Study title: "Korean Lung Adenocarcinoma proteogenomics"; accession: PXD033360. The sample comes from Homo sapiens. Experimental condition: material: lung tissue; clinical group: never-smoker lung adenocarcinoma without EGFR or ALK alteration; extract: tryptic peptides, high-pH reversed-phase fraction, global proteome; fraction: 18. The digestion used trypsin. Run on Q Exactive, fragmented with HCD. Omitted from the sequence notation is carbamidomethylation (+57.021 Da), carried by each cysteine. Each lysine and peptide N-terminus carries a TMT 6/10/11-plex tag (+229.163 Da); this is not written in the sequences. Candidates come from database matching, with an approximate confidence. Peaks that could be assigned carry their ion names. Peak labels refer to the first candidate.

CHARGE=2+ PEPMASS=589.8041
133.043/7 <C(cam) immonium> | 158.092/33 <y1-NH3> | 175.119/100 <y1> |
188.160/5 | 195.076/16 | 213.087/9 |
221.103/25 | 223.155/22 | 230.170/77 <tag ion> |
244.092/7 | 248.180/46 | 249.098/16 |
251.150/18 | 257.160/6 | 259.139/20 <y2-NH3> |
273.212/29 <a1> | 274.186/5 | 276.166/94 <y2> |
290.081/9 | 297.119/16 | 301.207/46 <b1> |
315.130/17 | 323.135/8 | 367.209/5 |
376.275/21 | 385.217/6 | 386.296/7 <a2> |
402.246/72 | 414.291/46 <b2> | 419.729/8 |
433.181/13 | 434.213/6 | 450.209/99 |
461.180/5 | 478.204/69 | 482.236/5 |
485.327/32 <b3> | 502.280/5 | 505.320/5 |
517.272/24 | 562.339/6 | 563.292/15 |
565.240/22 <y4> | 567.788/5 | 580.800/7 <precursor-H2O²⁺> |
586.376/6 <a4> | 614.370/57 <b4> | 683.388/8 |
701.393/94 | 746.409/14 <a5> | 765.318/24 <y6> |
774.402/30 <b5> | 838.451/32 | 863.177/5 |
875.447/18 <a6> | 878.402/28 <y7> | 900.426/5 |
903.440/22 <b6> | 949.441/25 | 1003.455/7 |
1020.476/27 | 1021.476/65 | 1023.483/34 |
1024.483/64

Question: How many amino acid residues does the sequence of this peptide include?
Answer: 8 amino acid residues.

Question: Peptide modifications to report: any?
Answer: The answer is no.

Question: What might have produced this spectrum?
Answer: AIAECETR (prob. 0.99)

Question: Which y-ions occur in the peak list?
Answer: y1, y2, y4, y6 and y7.

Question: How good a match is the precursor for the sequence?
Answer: m/z (calc) = 589.8055; error = -2.3 ppm.

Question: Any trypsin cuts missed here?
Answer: None.